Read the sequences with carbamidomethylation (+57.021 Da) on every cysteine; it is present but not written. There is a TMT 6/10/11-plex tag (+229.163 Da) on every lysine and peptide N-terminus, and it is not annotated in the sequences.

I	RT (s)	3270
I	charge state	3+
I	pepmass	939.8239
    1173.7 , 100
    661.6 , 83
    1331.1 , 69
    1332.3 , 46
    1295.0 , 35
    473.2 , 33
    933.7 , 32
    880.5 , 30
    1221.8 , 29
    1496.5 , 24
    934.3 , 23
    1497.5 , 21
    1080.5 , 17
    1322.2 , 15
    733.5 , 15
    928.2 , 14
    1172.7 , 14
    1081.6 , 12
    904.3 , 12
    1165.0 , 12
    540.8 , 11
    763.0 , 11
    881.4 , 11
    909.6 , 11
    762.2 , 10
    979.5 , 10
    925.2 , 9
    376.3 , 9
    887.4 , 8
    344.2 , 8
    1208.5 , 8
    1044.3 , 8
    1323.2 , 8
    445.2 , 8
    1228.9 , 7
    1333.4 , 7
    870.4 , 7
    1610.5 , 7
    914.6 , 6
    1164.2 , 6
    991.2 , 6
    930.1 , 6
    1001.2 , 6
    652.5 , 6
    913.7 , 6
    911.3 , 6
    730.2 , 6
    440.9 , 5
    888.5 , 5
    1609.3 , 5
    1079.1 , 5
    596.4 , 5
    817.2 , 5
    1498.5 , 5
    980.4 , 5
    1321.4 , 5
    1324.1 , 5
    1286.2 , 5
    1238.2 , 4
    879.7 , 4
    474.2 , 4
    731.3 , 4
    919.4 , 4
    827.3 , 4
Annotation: [(376.3, "y1 +K"), (733.5, "y2 +K"), (880.5, "y3 +F"), (440.9, "y3²⁺"), (979.5, "y4 +V"), (1080.5, "y5 +T"), (540.8, "y5²⁺"), (763.0, "y9²⁺"), (870.4, "y11²⁺ +SE"), (1001.2, "y14²⁺ +SSS"), (1044.3, "y15²⁺ +S"), (344.2, "b1 +N"), (473.2, "b2 +E"), (730.2, "b4 +PC"), (817.2, "b5 +S"), (904.3, "b6 +S"), (991.2, "b7 +S"), (1496.5, "b12"), (1221.8, "b18²⁺"), (1164.2, "y17-H2O²⁺"), (445.2, "a2"), (661.6, "y7²⁺ or y14-H2O³⁺"), (933.7, "p-H2O³⁺"), (474.2, "b2 13C"), (881.4, "y3 13C"), (980.4, "y4 13C"), (1081.6, "y5 13C"), (1497.5, "b12 13C")]
Best match: NEPCSSSSSESDLQTVFKK
Certainty: 99%
Modified residues: only the fixed ones; Chemical formula: C111[13C]12H200N27[15N]3O42S; Theoretical neutral mass: 2816.4471 Da; Mass error: +1.0 ppm; Matched intensity: 47%; Bonds covered: 14 of 18; Protein match: Putative E3 ubiquitin-protein ligase UBR7 (Ubr7, Q8BU04); Protein positions: 257-275; Species: Mus musculus; Neutral mass: 2816.450 Da

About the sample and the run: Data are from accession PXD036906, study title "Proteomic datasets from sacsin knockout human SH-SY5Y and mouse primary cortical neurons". Organism(s): Mus musculus. Enzyme used for proteolysis: trypsin. These are CID spectra. Low-resolution MS/MS; allow 0.5 m/z on fragment masses.